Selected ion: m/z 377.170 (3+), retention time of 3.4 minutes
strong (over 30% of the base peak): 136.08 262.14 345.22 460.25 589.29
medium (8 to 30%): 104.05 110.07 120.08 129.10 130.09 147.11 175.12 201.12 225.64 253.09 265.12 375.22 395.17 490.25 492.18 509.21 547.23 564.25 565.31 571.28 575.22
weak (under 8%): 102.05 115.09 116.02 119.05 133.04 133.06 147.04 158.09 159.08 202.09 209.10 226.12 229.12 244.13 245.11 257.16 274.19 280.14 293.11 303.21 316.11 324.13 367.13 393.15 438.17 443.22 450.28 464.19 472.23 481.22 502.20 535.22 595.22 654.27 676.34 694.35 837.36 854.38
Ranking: {"AAHDNMDIDK": 0.99}
Molecular formula: C45H72N14O18S; Theoretical neutral mass: 1128.4870 Da; Backbone bonds with an ion: 7 of 9; Neutral mass: 1128.488 Da; Order taken from the database: A1-H3
What each peak is: {"imm. M": 104.05, "imm. H": 110.07, "a2+": 115.09, "y1-H2O+": 129.10, "y1-NH3+": 130.09, "y1+": 147.11, "y2-H2O+": 244.13, "y2-NH3+": 245.11, "y2+": 262.14, "b3+": 280.14, "internal AHD": 324.13, "internal HDN": 367.13, "y3+": 375.22, "b4+": 395.17, "internal AHDN": 438.17, "y4-H2O+": 472.23, "a5+": 481.22, "y4+": 490.25, "b5-NH3+": 492.18, "b5+": 509.21}
Likely co-fragmented peptide: DC(+57.02)C(+57.02)EDFKR [z=3] - y1+ 175.12, y2+ 303.21, y3+ 450.28, y4+ 565.31, y5+ 694.35, y6+ 854.38

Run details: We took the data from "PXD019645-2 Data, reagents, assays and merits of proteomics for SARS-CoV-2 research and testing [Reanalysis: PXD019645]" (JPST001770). Cleaved with trypsin. The data come from Orbitrap Fusion Lumos.